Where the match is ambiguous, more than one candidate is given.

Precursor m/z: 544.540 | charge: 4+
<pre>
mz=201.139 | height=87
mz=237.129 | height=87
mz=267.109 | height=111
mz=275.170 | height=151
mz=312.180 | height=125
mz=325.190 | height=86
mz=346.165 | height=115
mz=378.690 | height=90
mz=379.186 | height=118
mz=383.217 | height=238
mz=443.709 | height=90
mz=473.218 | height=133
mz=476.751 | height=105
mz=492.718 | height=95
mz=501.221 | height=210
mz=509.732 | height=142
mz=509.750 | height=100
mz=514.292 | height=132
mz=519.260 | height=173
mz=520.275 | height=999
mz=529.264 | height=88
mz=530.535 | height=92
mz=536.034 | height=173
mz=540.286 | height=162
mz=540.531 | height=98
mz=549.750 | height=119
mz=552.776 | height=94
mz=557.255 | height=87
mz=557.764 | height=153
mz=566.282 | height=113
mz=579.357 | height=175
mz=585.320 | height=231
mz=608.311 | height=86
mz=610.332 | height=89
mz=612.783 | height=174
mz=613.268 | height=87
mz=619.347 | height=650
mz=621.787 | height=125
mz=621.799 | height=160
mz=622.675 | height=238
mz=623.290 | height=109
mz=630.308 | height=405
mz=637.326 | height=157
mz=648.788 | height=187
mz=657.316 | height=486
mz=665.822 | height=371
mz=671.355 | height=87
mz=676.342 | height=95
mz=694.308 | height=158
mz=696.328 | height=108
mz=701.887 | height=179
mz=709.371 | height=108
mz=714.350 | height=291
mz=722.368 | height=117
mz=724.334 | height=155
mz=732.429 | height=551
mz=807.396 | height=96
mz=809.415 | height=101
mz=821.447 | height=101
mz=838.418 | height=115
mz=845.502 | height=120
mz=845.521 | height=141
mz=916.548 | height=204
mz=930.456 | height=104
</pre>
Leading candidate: NPT(-h2o)QLTHEDLQALLVHAHR
Reliability: speculative
Not ruled out: NPTQLT(-h2o)HEDLQALLVHAHR [speculative]; NPTQLTHED(-h2o)LQALLVHAHR [speculative]; NPTQLTHE(-h2o)DLQALLVHAHR [speculative]
Neutral mass: 2174.131 Da
Annotation (top candidate):
m/z 520.275: y4
m/z 619.347: y5
m/z 732.429: y6
m/z 657.316: b12-NH3++
m/z 630.308: b11++
m/z 665.822: b12++
m/z 383.217: y3
m/z 501.221: b9-NH3++
m/z 916.548: y8
m/z 579.357: y10++
m/z 519.260: b5-NH3
m/z 540.286: prec-NH3++++
m/z 637.326: b6
m/z 557.764: b10-NH3++
m/z 509.732: b9++
m/z 514.292: y9-NH3++
m/z 621.787: b11-NH3++
m/z 312.180: y2
m/z 845.502: y7
m/z 379.186: b7-NH3++
m/z 722.368: b13++
m/z 346.165: int. HAH
m/z 566.282: b10++
m/z 267.109: int. HE
m/z 443.709: b8-NH3++
m/z 378.690: b7-H2O++
m/z 325.190: int. T(-h2o)QL

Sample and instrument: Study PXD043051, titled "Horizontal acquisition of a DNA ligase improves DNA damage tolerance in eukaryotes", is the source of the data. The sample derives from Adineta vaga. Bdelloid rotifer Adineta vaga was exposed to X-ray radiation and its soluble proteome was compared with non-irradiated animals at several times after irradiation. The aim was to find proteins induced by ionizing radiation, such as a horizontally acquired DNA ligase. Sample details: material: whole animal soluble protein extract. The digesting enzyme was trypsin. Note that the instrument was timsTOF Pro.